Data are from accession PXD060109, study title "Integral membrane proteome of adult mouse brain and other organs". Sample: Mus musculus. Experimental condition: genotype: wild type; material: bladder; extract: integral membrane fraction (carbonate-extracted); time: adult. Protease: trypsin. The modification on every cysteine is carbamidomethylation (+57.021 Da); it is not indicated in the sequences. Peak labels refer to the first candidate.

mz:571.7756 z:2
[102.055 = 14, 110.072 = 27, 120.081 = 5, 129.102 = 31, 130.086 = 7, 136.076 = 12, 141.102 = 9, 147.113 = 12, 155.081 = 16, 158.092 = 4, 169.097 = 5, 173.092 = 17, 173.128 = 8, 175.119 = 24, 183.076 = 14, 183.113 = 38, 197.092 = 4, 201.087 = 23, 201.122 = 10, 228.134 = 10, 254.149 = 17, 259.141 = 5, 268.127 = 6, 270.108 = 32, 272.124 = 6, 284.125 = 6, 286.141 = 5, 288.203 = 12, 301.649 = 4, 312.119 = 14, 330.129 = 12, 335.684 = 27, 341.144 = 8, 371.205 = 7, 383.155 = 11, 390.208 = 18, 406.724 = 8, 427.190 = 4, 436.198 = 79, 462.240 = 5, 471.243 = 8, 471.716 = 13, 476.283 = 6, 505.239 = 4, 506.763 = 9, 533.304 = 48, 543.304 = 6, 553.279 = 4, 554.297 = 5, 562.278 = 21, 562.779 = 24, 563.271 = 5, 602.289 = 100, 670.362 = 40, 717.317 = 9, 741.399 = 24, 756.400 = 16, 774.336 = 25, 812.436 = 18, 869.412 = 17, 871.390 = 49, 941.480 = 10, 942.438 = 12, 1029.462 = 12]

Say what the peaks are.
- y1, 175.119
- y4, 390.208
- y5, 505.239
- y6, 602.289
- y6++, 301.649
- y7, 717.317
- y8, 774.336
- y9, 871.390
- y9++, 436.198
- y10++, 471.716
- y11, 1029.462
- b2, 201.122
- y1-NH3, 158.092
- y9-H2O++, 427.190
- b2-H2O, 183.113
- b3-H2O, 254.149
- a2, 173.128
- internal AP-CO, 141.102
- internal PG, 155.081
- internal AP, 169.097
- internal PGD, 270.108
- internal APGD, 341.144

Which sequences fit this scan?
ISAPGDPDSAGR
Certainty: 99%
Not ruled out: n/a

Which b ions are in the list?
b2.

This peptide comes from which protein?
Transmembrane protein with metallophosphoesterase domain (Tmppe, D3Z286), residues 307 to 318.

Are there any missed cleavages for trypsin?
Missed cleavages: none.